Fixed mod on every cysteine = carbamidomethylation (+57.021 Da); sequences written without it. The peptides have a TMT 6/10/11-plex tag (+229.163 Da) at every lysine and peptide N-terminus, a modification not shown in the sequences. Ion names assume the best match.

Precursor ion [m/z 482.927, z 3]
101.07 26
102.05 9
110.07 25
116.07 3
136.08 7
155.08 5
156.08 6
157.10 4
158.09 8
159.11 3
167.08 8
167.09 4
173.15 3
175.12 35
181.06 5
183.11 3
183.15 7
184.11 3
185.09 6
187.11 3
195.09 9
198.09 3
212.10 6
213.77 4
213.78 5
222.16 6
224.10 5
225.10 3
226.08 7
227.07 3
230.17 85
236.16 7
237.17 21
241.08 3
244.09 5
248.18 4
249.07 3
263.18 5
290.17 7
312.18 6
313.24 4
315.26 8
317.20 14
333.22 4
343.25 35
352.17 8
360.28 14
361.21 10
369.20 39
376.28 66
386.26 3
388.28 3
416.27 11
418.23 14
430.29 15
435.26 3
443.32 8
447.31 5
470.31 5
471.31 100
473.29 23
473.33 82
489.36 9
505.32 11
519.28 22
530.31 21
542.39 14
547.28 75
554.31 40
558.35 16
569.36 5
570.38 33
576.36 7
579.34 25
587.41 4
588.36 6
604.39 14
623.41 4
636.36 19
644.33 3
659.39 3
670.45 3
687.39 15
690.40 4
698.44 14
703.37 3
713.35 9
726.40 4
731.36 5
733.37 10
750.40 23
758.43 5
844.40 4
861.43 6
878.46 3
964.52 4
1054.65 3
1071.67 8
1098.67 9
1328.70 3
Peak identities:
m/z 101.07: imm Q
m/z 102.05: imm E
m/z 230.17: whole tag
m/z 237.17: y2²⁺
m/z 333.22: a1
m/z 361.21: b1
m/z 376.28: y1
m/z 418.23: b2
m/z 473.33: y2
m/z 519.28: a3
m/z 547.28: b3
m/z 588.36: y3
m/z 644.33: b4
m/z 703.37: a5
m/z 713.35: b5-H2O
m/z 731.36: b5
Best hit: MGEPSQDPK [99%]
Modified residues: only the fixed ones | Calculated mass: 1445.7590 Da | Share of listed intensity explained: 34% | Bonds covered: 8 of 8 | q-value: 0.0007 | Protein match: Transforming acidic coiled-coil-containing protein 2 (TACC2, O95359) | Location: 1377-1385 | Organism: Homo sapiens | Neutral mass: 1445.759 Da | Order not fixed by the main ion series: none

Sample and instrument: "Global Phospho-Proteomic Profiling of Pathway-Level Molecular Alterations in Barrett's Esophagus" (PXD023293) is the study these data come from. Derived from Homo sapiens. The digestion used trypsin. Instrument of acquisition: Q Exactive HF-X. The software merged each recognised isotope cluster into one peak at charge 1.